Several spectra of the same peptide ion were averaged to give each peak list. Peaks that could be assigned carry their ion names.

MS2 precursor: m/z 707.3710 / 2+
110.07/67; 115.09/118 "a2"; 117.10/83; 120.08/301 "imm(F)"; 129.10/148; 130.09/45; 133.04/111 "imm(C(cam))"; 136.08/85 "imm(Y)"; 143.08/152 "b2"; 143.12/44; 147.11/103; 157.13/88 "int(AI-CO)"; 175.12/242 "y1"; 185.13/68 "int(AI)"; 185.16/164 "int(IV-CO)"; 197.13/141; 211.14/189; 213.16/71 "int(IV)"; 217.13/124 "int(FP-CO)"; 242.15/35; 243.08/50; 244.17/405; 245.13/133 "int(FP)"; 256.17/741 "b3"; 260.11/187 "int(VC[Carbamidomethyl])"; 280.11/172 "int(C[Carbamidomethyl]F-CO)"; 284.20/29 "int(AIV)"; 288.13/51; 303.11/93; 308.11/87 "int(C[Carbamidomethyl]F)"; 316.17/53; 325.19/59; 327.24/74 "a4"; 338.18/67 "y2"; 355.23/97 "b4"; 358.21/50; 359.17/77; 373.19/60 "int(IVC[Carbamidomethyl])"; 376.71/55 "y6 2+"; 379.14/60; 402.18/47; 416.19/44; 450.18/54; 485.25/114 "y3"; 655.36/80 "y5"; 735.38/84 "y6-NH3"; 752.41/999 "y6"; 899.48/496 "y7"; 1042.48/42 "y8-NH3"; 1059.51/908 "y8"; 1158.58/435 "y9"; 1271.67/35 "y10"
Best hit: AAIVC[Carbamidomethyl]FPGIFYR
Chance of being right: 0.99
Chemical formula: C68H100N16O15S | Theoretical neutral mass: 1412.7275 Da | Bond coverage: 9 of 11 | Order not fixed by the main ion series: G8-I9

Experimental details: Sample: Escherichia coli. The method of fragmentation was HCD.